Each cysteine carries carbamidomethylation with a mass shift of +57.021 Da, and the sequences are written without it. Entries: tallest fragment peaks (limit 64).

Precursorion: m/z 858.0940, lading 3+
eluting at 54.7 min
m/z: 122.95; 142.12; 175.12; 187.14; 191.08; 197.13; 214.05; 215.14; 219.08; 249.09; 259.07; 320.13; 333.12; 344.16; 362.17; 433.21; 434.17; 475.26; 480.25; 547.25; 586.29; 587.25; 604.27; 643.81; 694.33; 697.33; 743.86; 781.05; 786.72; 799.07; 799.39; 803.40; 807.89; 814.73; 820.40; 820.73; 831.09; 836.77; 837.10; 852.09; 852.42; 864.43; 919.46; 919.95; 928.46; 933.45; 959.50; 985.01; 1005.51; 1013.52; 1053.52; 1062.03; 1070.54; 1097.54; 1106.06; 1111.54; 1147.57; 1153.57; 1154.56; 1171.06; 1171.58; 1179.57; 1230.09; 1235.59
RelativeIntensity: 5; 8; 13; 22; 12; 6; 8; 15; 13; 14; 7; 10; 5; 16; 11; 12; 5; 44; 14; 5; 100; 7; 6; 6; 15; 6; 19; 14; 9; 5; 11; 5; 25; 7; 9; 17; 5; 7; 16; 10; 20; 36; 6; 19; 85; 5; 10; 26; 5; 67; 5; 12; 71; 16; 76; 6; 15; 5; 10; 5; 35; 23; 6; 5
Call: ITM(ox)ANGIQLQVTDPDRNVDTAQR (very high, 99%)
Modifications: oxidation on M3
Formula: C105H178N34O39S
Theoretical neutral mass: 2571.2711 Da
Matched intensity: 92%
Bond coverage: 17 of 22
Source protein: Uncharacterized protein (NVIE_016740, A0A060HS03)
Protein positions: 339-361
Observed mass: 2571.260 Da
Order taken from the database: P14-D15, N17-D19, T20-Q22
Matched peaks: 175.12 = y1 +R; 475.26 = y4 +TAQ; 803.40 = y7 +NVD; 959.50 = y8 +R; 480.25 = y8 2+; 1171.58 = y10 +PD; 586.29 = y10 2+; 643.81 = y11 2+ +D; 694.33 = y12 2+ +T; 743.86 = y13 2+ +V; 807.89 = y14 2+ +Q; 864.43 = y15 2+ +L; 928.46 = y16 2+ +Q; 985.01 = y17 2+ +I; 1013.52 = y18 2+ +G; 1070.54 = y19 2+ +N; 1106.06 = y20 2+ +A; 1179.57 = y21 2+ +M(ox); 786.72 = y21 3+; 1230.09 = y22 2+ +T; 820.40 = y22 3+; 215.14 = b2 +IT; 362.17 = b3 +M(ox); 433.21 = b4 +A; 547.25 = b5 +N; 604.27 = b6 +G; 1153.57 = y10-H2O; 1154.56 = y10-NH3; 919.46 = y16-H2O 2+; 919.95 = y16-NH3 2+; 1062.03 = y19-NH3 2+; 1097.54 = y20-NH3 2+; 1147.57 = y21-CH4SO 2+; 1171.06 = y21-NH3 2+; 197.13 = b2-H2O; 344.16 = b3-H2O; 587.25 = b6-NH3; 933.45 = b17-H2O 2+; 187.14 = a2; 836.77 = precursor-CH4SO 3+; 852.09 = precursor-H2O 3+; 852.42 = precursor-NH3 3+; 191.08 = M(ox)A-CO internal; 219.08 = M(ox)A internal; 249.09 = TM(ox) internal; 320.13 = TM(ox)A internal; 333.12 = M(ox)AN internal; 434.17 = TM(ox)AN internal; 697.33 = PDRNVD internal; 820.73 = y22 3+ isotope; 837.10 = precursor-CH4SO 3+ isotope

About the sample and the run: The analysed material came from Nitrososphaera viennensis EN76. Sample conditions: strain: EN76; material: membrane protein complex (ammonia monooxygenase band); treatment: DSSO cross-linking; medium: freshwater medium with ammonium chloride and pyruvate, continuous culture; extract: DDM membrane extract, BN-PAGE band 7. Digestion was done with trypsin. Instrument: Q Exactive HF; fragmentation: HCD.